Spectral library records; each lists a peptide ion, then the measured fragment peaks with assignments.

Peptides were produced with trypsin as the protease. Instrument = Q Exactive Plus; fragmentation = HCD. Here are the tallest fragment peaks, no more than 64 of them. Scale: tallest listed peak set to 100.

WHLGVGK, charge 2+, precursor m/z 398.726
110.071   55 = H immonium
115.086   5
120.081   24
129.102   78 = y1-H2O
130.065   5
130.086   38 = y1-NH3
132.081   18
136.076   39
141.102   8
143.118   17 = internal LG-CO
146.096   6
147.113   40 = y1
156.076   8
157.133   7
158.092   4
159.091   100 = W immonium
166.061   15
169.097   6
170.060   18
171.112   5 = internal LG
173.128   5
175.119   22
186.123   19 = y2-H2O
187.108   10 = y2-NH3
195.087   8
199.180   31
200.139   4
204.134   53 = y2
216.122   9
223.155   12 = internal HL-CO
224.118   21
227.175   12
249.159   8
251.149   18 = internal HL
296.151   5 = a2
303.203   10 = y3
305.686   18 = y6 2+
307.118   23
308.169   5 = internal HLG
309.158   5
324.145   60 = b2
360.223   31 = y4
390.212   22 = parent-NH3 2+
401.214   9
407.240   9 = internal HLGV
437.229   12 = b3
464.262   6
473.307   51 = y5
477.224   6
482.270   5
494.251   6 = b4
498.268   12
508.297   5
517.310   14
548.297   18
569.303   35
576.290   10
610.367   32 = y6
633.312   16
650.343   5 = b6
651.320   8
680.368   4
681.377   8
682.386   9
Confidence in the match: 0.99